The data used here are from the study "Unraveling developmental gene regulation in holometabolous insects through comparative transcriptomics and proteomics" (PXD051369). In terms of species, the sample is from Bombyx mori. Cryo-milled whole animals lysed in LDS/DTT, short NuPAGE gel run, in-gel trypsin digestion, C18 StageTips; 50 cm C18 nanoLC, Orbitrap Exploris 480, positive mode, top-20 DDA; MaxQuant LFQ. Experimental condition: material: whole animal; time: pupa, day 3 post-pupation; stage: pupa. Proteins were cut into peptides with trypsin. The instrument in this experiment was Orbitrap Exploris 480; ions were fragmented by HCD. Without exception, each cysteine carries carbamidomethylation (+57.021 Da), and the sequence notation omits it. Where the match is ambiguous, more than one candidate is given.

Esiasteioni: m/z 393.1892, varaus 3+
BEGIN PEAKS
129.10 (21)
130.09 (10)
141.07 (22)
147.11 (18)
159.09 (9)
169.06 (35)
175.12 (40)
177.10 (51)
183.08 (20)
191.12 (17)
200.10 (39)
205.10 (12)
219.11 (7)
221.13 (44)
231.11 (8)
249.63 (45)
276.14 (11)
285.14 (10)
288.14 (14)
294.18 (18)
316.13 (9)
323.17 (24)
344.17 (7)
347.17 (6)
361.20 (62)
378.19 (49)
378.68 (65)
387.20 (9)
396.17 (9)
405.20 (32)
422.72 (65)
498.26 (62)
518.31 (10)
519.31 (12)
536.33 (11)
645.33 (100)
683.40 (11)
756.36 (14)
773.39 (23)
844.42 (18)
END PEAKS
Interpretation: EGFAQFHWR
Estimated confidence: 99%
Error: -0.6 ppm; Share of listed intensity explained: 70%; Bonds covered: 6 of 8; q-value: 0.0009; Source protein: Eukaryotic translation initiation factor 3 subunit B (eIF3-S9, Q1HDZ5); Protein positions: 581-589; Order not fixed by the main ion series: E1-F3
Fragment annotation:
BEGIN PEAKS
129.10 (21) = none
130.09 (10) = none
141.07 (22) = none
147.11 (18) = none
159.09 (9) = immonium W
169.06 (35) = b_2-18
175.12 (40) = y_1
177.10 (51) = int(GF-28)
183.08 (20) = none
191.12 (17) = int(FA-28)
200.10 (39) = int(AQ)
205.10 (12) = int(GF)
219.11 (7) = int(FA)
221.13 (44) = none
231.11 (8) = none
249.63 (45) = y_3^2
276.14 (11) = int(QF)
285.14 (10) = int(FH)
288.14 (14) = none
294.18 (18) = none
316.13 (9) = b_3-18
323.17 (24) = y_4^2
344.17 (7) = y_2-17
347.17 (6) = int(FAQ)
361.20 (62) = y_2
378.19 (49) = none
378.68 (65) = y_5-17^2
387.20 (9) = y_5^2
396.17 (9) = none
405.20 (32) = none
422.72 (65) = y_6^2
498.26 (62) = y_3
518.31 (10) = none
519.31 (12) = none
536.33 (11) = none
645.33 (100) = y_4
683.40 (11) = none
756.36 (14) = y_5-17
773.39 (23) = y_5
844.42 (18) = y_6
END PEAKS